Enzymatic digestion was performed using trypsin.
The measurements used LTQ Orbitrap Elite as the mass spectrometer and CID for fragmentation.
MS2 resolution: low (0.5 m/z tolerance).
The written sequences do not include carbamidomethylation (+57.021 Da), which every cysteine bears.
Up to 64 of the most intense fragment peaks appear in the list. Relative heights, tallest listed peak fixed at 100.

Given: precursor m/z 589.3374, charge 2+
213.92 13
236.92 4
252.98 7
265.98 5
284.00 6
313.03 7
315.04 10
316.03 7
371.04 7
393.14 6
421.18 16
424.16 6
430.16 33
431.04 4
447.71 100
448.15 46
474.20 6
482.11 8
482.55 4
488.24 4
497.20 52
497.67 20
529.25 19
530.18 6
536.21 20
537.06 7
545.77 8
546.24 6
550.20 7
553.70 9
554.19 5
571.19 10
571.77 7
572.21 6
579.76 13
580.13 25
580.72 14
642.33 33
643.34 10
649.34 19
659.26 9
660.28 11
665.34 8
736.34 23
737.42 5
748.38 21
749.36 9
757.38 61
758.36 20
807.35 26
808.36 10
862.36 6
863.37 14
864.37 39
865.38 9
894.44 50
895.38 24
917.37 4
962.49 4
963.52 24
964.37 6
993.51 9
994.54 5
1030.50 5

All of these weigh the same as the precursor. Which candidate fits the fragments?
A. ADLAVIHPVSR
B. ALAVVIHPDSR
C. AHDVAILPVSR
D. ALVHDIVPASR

Choice D (ALVHDIVPASR).

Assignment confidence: 99%
Interpreted peaks: b3 at 284.00, y3-H2O at 315.04, a4 at 393.14, b4 at 421.18, y4 at 430.16, y4 M+1 at 431.04, y8++ at 447.71, y9++ at 497.20, y5 at 529.25, y5 M+1 at 530.18, b5 at 536.21, b5 M+1 at 537.06, y10++ at 553.70, parent-H2O++ at 580.13, y6 at 642.33, y6 M+1 at 643.34, b6 at 649.34, b7 at 748.38, b7 M+1 at 749.36, y7 at 757.38, y7 M+1 at 758.36, y8 at 894.44, y8 M+1 at 895.38, y9 at 993.51, y9 M+1 at 994.54